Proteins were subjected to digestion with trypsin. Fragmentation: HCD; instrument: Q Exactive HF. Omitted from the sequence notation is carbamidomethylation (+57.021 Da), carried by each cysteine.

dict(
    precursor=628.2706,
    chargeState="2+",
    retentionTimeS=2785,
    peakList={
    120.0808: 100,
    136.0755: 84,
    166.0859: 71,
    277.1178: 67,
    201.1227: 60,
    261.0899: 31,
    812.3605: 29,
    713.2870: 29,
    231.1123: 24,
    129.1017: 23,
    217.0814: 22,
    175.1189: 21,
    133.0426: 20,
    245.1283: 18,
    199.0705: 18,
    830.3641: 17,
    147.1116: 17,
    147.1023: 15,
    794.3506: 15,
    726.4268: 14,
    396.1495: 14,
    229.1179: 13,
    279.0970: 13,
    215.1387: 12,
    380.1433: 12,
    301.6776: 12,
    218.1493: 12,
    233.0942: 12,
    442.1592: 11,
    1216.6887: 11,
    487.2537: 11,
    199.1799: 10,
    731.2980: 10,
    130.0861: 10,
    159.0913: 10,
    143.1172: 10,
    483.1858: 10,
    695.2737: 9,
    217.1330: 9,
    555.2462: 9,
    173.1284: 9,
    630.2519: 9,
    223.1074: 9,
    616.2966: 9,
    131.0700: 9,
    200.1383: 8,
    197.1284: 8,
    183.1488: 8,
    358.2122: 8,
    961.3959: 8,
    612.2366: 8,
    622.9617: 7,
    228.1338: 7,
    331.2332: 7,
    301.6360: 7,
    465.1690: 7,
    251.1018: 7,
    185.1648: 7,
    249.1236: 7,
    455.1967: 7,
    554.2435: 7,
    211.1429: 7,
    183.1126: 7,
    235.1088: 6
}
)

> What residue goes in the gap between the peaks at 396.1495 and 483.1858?
The residue matching the gap of 87.0363 is serine (S), residue mass 87.0320.

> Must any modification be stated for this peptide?
No reportable modification.

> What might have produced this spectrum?
EEHSFTVMEF (confidence 0.99)

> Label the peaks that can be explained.
166.0859 → y1
396.1495 → b3
483.1858 → b4
630.2519 → b5
731.2980 → b6
830.3641 → b7
961.3959 → b8
277.1178 → y2-H2O
465.1690 → b4-H2O
612.2366 → b5-H2O
713.2870 → b6-H2O
812.3605 → b7-H2O
120.0808 → immonium F

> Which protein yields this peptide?
Murinoglobulin-1 (Mug1, P28665), residues 215 to 224; the same sequence is also encoded elsewhere (other genes: 1).